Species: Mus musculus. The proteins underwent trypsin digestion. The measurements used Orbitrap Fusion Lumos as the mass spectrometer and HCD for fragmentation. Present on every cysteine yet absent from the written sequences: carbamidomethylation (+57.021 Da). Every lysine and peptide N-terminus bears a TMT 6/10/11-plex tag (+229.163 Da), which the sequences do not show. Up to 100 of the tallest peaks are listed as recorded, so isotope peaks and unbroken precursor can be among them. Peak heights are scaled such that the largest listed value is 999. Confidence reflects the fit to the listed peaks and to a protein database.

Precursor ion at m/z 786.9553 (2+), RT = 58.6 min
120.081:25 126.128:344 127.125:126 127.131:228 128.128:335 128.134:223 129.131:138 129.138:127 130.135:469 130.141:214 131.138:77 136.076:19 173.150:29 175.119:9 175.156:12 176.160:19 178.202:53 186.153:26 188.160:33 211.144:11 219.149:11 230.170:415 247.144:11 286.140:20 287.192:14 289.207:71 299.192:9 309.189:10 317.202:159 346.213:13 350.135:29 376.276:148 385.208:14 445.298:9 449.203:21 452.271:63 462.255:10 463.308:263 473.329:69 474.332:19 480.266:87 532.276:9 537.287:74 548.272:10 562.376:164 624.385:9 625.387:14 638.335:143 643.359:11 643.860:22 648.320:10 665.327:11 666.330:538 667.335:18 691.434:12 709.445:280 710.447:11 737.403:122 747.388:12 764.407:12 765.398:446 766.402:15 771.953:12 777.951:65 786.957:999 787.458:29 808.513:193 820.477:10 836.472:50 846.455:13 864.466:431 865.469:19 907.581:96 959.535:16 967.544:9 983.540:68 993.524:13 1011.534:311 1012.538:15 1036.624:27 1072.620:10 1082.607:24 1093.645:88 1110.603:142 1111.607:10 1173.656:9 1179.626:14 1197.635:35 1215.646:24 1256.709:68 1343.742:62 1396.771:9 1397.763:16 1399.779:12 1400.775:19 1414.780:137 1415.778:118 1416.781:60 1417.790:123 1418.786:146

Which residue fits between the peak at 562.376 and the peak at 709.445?
The gap comes to 147.069. The residue that fits is phenylalanine (F), residue mass 147.068.

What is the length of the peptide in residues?
10 amino acid residues.

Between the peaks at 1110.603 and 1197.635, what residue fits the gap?
The residue mass of serine (S) is 87.032, which matches the gap of 87.032.

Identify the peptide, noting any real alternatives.
SYGEVVFVSK
Confidence: 99%
Next best: none found

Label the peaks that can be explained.
precursor(2+) 786.957
b4 666.330
reporter 130.135
b5 765.398
b6 864.466
whole tag 230.170
reporter 126.128
reporter 128.128
b7 1011.534
y4 709.445
y2 463.308
reporter 127.131
reporter 128.134
reporter 130.141
y5 808.513
y3 562.376
b1 317.202
y1 376.276
a4 638.335
b8 1110.603
reporter 129.131
reporter 129.138
reporter 127.125
a5 737.403
y6 907.581
y8 1093.645
b2 480.266
reporter 131.138
b3 537.287
a1 289.207
y9 1256.709
a7 983.540
precursor-18(2+) 777.951
a2 452.271
a6 836.472
b9 1197.635
int. YGE 350.135
precursor(2+) iso1 787.458
y7 1036.624
imm F 120.081
a8 1082.607
int. YGEV 449.203
int. GEV 286.140
b6 iso1 865.469
imm Y 136.076
b4 iso1 667.335
b7 iso1 1012.538
b5 iso1 766.402
b9-18 1179.626
int. GEVV 385.208
b7-18 993.524
int. VVF 346.213
b6-18 846.455
y4-18 691.434
b5-18 747.388
y4 iso1 710.447
int. VF-28 219.149
int. VF 247.144
b2-18 462.255
b4-18 648.320
b8 iso1 1111.607
y2-18 445.298

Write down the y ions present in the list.
y1, y2, y3, y4, y5, y6, y7, y8 and y9.